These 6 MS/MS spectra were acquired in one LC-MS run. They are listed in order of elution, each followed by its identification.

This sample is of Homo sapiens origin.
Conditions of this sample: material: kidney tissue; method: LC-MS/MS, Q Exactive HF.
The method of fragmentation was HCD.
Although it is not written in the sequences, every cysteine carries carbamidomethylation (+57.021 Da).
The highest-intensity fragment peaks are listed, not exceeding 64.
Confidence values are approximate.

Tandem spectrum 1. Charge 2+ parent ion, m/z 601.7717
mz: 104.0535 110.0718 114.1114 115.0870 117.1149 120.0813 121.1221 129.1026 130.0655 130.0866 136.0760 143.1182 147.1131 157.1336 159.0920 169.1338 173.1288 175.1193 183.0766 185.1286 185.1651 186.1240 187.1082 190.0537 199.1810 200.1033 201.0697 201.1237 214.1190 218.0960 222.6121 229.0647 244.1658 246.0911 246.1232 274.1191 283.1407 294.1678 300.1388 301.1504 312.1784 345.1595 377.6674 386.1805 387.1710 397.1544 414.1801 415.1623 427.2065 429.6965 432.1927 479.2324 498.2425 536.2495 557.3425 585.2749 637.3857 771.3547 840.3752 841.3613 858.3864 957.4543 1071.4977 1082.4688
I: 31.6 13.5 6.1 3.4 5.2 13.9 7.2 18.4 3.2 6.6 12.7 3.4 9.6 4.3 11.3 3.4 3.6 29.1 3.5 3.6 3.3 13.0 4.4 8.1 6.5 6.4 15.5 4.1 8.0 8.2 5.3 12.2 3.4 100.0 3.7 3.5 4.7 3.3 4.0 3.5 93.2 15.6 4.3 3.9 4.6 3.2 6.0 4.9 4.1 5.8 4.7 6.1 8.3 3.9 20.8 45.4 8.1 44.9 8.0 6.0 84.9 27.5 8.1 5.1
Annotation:
* 175.1193 = y1+
* 312.1784 = y2+
* 427.2065 = y3+
* 498.2425 = y4+
* 585.2749 = y5+
* 771.3547 = y6+
* 386.1805 = y6++
* 858.3864 = y7+
* 429.6965 = y7++
* 957.4543 = y8+
* 479.2324 = y8++
* 1071.4977 = y9+
* 536.2495 = y9++
* 246.0911 = b2+
* 345.1595 = b3+
* 432.1927 = b4+
* 294.1678 = y2-H2O+
* 377.6674 = y6-NH3++
* 840.3752 = y7-H2O+
* 841.3613 = y7-NH3+
* 229.0647 = b2-NH3+
* 414.1801 = b4-H2O+
* 415.1623 = b4-NH3+
* 218.0960 = a2+
* 186.1240 = NV-CO internal
* 187.1082 = VS internal
* 214.1190 = NV internal
* 246.1232 = SW-CO internal
* 274.1191 = SW internal
* 283.1407 = NVS-H2O internal
* 301.1504 = NVS internal
* 104.0535 = imm M
* 110.0718 = imm H
* 159.0920 = imm W
Possible identities: {"MNVSWSADHR": 0.99}
Calculated mass: 1201.5298 Da
Backbone bonds with an ion: 9 of 9
Order not fixed by the main ion series: none

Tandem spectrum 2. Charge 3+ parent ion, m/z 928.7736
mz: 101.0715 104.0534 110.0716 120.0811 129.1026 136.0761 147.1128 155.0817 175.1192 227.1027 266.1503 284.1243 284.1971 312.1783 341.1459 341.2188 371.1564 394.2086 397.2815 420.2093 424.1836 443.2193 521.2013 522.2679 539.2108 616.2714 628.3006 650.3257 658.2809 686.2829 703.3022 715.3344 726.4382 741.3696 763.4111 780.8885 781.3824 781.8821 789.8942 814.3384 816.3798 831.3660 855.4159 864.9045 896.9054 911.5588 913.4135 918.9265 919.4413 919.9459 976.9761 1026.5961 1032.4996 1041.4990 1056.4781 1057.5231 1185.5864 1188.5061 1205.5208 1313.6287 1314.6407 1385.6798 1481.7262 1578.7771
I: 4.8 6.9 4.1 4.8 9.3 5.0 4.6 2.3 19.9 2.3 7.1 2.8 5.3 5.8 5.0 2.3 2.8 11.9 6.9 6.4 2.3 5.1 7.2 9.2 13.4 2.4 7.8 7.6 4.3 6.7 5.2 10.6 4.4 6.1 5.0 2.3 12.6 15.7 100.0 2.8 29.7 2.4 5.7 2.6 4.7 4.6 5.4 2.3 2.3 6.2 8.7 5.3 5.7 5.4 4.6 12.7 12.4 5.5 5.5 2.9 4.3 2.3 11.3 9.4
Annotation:
* 175.1192 = y1+
* 312.1783 = y2+
* 443.2193 = y3+
* 628.3006 = y5+
* 715.3344 = y6+
* 816.3798 = y7+
* 1057.5231 = y9+
* 1185.5864 = y10+
* 1313.6287 = y11+
* 1481.7262 = y13+
* 741.3696 = y13++
* 1578.7771 = y14+
* 789.8942 = y14++
* 855.4159 = y15++
* 976.9761 = y18++
* 703.3022 = b7+
* 831.3660 = b8+
* 1205.5208 = b12+
* 780.8885 = y14-H2O++
* 781.3824 = y14-NH3++
* 918.9265 = y17-NH3++
* 1032.4996 = y19-NH3++
* 424.1836 = b5-H2O+
* 539.2108 = b6-NH3+
* 686.2829 = b7-NH3+
* 814.3384 = b8-NH3+
* 913.4135 = b9-NH3+
* 1056.4781 = b11-H2O+
* 1188.5061 = b12-NH3+
* 155.0817 = GP internal
* 227.1027 = PE internal
* 266.1503 = PPA internal
* 284.1243 = GPE internal
* 341.1459 = PEN internal
* 371.1564 = SGPE internal
* 394.2086 = PPAQ internal
* 522.2679 = PPAQQ internal
* 616.2714 = PENFQ internal
* 650.3257 = PPAQQQ internal
* 101.0715 = imm Q
* 104.0534 = imm M
* 110.0716 = imm H
* 120.0811 = imm F
* 781.8821 = y14-NH3++ M+1
* 1314.6407 = y11+ M+1
Possible identities: {"ASGPENFQVGSMPPAQQQITSGQMHR isolated at M+1": 0.90}
Calculated mass: 2782.2915 Da
Backbone bonds with an ion: 14 of 25
Order not fixed by the main ion series: A1-F7, V9-S11, P14-A15, Q18-I19, G22-Q23

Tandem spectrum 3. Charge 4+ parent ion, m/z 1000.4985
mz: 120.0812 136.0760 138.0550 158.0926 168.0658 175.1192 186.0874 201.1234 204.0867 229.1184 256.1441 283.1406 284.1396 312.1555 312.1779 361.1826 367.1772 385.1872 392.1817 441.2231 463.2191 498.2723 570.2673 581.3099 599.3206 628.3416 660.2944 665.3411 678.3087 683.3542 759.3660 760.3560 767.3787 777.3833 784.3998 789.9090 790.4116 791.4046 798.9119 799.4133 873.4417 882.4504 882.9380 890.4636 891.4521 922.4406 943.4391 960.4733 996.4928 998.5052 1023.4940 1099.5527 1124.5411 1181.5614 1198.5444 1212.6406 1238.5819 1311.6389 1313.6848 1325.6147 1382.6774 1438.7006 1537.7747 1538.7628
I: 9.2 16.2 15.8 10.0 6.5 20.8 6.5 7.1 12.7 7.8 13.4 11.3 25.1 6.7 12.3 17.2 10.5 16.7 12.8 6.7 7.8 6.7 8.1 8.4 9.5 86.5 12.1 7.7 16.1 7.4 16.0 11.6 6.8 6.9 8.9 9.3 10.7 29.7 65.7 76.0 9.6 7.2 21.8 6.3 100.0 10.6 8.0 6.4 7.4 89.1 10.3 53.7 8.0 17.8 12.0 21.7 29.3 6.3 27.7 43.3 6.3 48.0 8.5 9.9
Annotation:
* 175.1192 = y1+
* 312.1779 = y2+
* 441.2231 = y3+
* 998.5052 = y8+
* 1099.5527 = y9+
* 1212.6406 = y10+
* 1313.6848 = y11+
* 798.9119 = y13++
* 891.4521 = y15++
* 158.0926 = y1-NH3+
* 789.9090 = y13-H2O++
* 882.4504 = y15-H2O++
* 882.9380 = y15-NH3++
* 283.1406 = NAP internal
* 367.1772 = PWT-H2O internal
* 385.1872 = PWT internal
* 498.2723 = PWTL internal
* 599.3206 = PWTLT internal
* 120.0812 = imm F
* 136.0760 = imm Y
* 790.4116 = y13-H2O++ M+1
* 799.4133 = y13++ M+1
Possible identities: {"[Acetyl]-ERYDAVQHCRYVDEVVRNAPWTLTPEFLAEHR": 0.90}
Calculated mass: 3997.9282 Da
Backbone bonds with an ion: 9 of 31
Order not fixed by the main ion series: E1-R17, N18-A19, P20-W21, P25-A29

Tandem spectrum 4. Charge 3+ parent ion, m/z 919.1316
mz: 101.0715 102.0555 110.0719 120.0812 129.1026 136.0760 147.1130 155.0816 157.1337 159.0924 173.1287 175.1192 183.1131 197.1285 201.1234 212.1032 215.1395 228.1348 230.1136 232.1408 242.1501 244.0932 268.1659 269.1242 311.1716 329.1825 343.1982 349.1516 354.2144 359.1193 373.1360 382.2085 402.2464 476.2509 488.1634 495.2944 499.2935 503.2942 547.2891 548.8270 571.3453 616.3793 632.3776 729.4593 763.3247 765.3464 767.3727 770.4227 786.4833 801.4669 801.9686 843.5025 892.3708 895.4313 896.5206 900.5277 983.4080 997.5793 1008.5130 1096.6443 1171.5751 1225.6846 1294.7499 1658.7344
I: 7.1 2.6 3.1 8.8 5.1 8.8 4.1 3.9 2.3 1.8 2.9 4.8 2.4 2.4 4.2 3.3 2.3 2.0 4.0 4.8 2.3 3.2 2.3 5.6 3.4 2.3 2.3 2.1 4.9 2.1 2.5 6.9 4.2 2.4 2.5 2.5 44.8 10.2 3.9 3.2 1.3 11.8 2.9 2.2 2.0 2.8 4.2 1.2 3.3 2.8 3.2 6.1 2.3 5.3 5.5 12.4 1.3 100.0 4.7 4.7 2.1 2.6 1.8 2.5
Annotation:
* 175.1192 = y1+
* 232.1408 = y2+
* 402.2464 = y4+
* 503.2942 = y5+
* 616.3793 = y6+
* 729.4593 = y7+
* 786.4833 = y8+
* 843.5025 = y9+
* 900.5277 = y10+
* 997.5793 = y11+
* 499.2935 = y11++
* 1096.6443 = y12+
* 548.8270 = y12++
* 1225.6846 = y13+
* 201.1234 = b2+
* 329.1825 = b3+
* 476.2509 = b4+
* 547.2891 = b5+
* 767.3727 = b7+
* 895.4313 = b8+
* 1008.5130 = b9+
* 1171.5751 = b10+
* 1658.7344 = b14+
* 183.1131 = b2-H2O+
* 311.1716 = b3-H2O+
* 173.1287 = a2+
* 155.0816 = PG internal
* 197.1285 = VP internal
* 212.1032 = PGG internal
* 215.1395 = IT internal
* 228.1348 = GGI internal
* 242.1501 = QL internal
* 244.0932 = NE internal
* 269.1242 = PGGG internal
* 349.1516 = GYQ internal
* 359.1193 = DNE internal
* 373.1360 = NEE internal
* 382.2085 = PGGGI internal
* 488.1634 = DNEE internal
* 495.2944 = PGGGII internal
* 101.0715 = imm Q
* 102.0555 = imm E
* 120.0812 = imm F
* 136.0760 = imm Y
Possible identities: {"LSQFAGYQLYDNEEVPGGGIITGIGR isolated at M+1": 0.90}
Calculated mass: 2753.3661 Da
Backbone bonds with an ion: 20 of 25
Order not fixed by the main ion series: L1-S2, G6-Y7, D11-E13, G23-I24

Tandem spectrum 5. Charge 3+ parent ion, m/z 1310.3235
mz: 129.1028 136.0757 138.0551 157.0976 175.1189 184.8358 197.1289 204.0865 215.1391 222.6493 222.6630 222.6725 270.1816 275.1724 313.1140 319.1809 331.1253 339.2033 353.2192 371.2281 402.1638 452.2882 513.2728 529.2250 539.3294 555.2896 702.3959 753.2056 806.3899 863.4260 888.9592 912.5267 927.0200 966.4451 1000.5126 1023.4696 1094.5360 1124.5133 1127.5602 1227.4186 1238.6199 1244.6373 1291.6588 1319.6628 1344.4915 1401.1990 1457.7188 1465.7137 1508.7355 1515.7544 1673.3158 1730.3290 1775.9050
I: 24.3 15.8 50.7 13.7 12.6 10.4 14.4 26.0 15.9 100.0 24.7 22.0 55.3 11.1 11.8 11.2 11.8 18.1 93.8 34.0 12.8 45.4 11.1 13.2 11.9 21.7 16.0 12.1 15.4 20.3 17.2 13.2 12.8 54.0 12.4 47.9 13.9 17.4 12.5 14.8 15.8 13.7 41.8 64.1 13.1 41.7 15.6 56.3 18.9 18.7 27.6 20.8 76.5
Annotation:
* 555.2896 = y5+
* 966.4451 = y9+
* 1023.4696 = y10+
* 1124.5133 = y11+
* 1508.7355 = y15+
* 1775.9050 = y18+
* 1319.6628 = y26++
* 1401.1990 = y27++
* 1465.7137 = y28++
* 157.0976 = b2+
* 270.1816 = b3+
* 371.2281 = b4+
* 1127.5602 = b11+
* 353.2192 = b4-H2O+
* 452.2882 = b5-H2O+
* 129.1028 = a2+
* 197.1289 = LT-H2O internal
* 215.1391 = LT internal
* 339.2033 = PLQ internal
* 136.0757 = imm Y
Possible identities: {"GVLTVDGEQVEYGPLQAQMHPGIGTLLTGPPGCPGREP isolated at M+1": 0.90}
Calculated mass: 3926.9295 Da
Backbone bonds with an ion: 12 of 37
Order not fixed by the main ion series: G1-V2, V5-V10, G13-H20, P21-I23, G24-L27, P30-C33, P34-P38

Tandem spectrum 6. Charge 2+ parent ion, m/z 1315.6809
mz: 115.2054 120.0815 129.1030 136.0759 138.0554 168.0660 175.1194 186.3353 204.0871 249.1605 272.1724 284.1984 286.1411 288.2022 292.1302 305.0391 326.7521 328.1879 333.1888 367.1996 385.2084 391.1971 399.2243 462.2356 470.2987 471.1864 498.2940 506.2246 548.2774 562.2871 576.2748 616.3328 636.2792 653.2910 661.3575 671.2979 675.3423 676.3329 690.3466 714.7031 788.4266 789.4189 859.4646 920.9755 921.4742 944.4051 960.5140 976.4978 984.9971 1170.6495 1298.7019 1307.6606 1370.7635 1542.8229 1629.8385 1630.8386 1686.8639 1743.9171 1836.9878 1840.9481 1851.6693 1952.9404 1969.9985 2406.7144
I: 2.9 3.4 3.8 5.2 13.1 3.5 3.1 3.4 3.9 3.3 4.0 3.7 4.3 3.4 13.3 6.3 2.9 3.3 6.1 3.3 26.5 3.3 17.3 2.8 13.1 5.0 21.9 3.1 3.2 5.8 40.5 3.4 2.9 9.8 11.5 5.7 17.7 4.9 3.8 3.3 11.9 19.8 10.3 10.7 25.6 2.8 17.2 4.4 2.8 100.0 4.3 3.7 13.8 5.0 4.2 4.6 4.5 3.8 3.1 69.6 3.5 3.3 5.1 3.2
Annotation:
* 175.1194 = y1+
* 333.1888 = y3+
* 462.2356 = y4+
* 576.2748 = y6+
* 675.3423 = y7+
* 788.4266 = y8+
* 859.4646 = y9+
* 960.5140 = y10+
* 1170.6495 = y12+
* 1370.7635 = y14+
* 1542.8229 = y16+
* 1629.8385 = y17+
* 1686.8639 = y18+
* 1840.9481 = y20+
* 920.9755 = y20++
* 984.9971 = y21++
* 328.1879 = b3+
* 385.2084 = b4+
* 498.2940 = b5+
* 661.3575 = b6+
* 789.4189 = b7+
* 976.4978 = y21-NH3++
* 367.1996 = b4-H2O+
* 470.2987 = a5+
* 284.1984 = LGI internal
* 286.1411 = DLG internal
* 292.1302 = YQ internal
* 399.2243 = DLGI internal
* 471.1864 = PGGSGD internal
* 136.0759 = imm Y
* 921.4742 = y20++ M+1
* 1630.8386 = y17+ M+1
Possible identities: {"VDLGIYQPGGSGDSIPITALVGGEGTR isolated at M+1": 0.90}
Calculated mass: 2628.3395 Da
Backbone bonds with an ion: 18 of 26
Order not fixed by the main ion series: V1-L3, P8-G9, G12-D13, S14-I15, P16-I17, G25-T26